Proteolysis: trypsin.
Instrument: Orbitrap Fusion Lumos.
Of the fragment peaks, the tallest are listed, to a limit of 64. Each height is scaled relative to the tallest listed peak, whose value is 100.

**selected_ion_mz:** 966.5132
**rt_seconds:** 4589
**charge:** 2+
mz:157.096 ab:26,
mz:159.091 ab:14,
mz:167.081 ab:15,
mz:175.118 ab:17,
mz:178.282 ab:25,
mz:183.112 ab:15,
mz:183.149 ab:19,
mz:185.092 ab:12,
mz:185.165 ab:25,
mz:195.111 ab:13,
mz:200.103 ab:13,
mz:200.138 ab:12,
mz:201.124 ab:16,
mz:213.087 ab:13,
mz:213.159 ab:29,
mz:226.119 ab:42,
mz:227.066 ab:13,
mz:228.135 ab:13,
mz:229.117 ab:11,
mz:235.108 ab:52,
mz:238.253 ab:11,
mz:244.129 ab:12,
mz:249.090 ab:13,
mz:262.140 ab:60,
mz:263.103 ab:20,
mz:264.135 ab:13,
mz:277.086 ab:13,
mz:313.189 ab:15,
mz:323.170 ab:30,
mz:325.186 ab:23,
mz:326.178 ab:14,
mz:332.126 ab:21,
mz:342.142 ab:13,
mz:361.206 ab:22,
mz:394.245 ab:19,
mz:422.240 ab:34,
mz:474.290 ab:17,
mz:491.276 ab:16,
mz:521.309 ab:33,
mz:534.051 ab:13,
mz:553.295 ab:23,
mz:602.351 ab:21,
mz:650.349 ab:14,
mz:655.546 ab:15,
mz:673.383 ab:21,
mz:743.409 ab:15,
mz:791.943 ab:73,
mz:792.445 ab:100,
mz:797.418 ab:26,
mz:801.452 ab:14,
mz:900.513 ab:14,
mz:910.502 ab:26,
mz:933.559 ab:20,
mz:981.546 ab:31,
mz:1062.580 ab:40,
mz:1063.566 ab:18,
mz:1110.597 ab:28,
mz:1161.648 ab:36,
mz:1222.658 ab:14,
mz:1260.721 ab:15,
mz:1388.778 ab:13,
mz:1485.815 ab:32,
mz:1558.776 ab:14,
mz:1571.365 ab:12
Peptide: DFSPPQVVEFLAQLVDK
Confidence: almost certain, 99%
Theoretical neutral mass: 1931.0040 Da
Bonds covered: 12 of 16
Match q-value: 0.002
Observed mass: 1931.012 Da
Residues the ladder does not order: D1-F2, E9-L11, D16-K17
Annotated peaks: 792.45: y14^2+ isotope, 791.94: y14^2+, 262.14: y2, 235.11: a2, 1062.58: y9, 1161.65: y10, 422.24: internal-PPQV, 521.31: internal-PPQVV, 1485.82: y13, 323.17: internal-PPQ, 553.30: internal-PQVVE, 325.19: internal-PQV, 361.21: y3, 602.35: y5, 332.13: b3-H2O, 673.38: y6, 263.10: b2, 474.29: y4, 1260.72: y11, 743.41: y13^2+, 650.35: internal-PPQVVE, 1388.78: y12, 244.13: y2-H2O